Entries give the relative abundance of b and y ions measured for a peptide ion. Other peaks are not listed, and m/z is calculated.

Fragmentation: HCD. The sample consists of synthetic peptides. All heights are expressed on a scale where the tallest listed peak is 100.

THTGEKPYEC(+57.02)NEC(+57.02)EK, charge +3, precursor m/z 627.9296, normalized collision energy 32
147.113 10 y1
239.114 100 b2
276.155 5 y2
340.162 12 b3
376.190 2 b7++
397.183 1 b4
420.155 2 y6++
436.186 10 y3
457.722 2 b8++
522.243 2 b9++
526.226 5 b5
565.229 9 y4
602.259 2 b10++
614.734 24 y9++
654.321 5 b6
659.280 3 b11++
678.782 16 y10++
679.272 14 y5
723.801 5 b12++
743.303 2 y11++
771.814 22 y12++
822.337 87 y13++
839.302 23 y6
890.867 1 y14++
968.345 22 y7
1131.408 13 y8
1228.461 60 y9
1356.556 2 y10

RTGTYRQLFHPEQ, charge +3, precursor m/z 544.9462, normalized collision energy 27
147.076 4 y1
373.172 31 y3
562.304 10 b9++
630.833 100 b10++
743.881 4 b12++

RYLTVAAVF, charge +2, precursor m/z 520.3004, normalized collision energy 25
166.086 40 y1
265.155 19 y2
352.708 31 b6++
388.227 45 b7++
437.761 6 b8++
633.372 8 b5
704.409 23 b6
775.446 100 b7
874.515 36 b8

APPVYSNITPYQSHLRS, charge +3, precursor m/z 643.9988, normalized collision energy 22
169.097 65 b2
266.150 5 b3
365.218 8 b4
494.254 16 y8++
528.282 5 b5
544.778 5 y9++
599.326 5 y5
658.341 3 y11++
701.857 8 y12++
783.389 14 y13++
832.923 5 y14++
842.441 3 b8
881.450 100 y15++
987.501 11 y8
1088.548 3 y9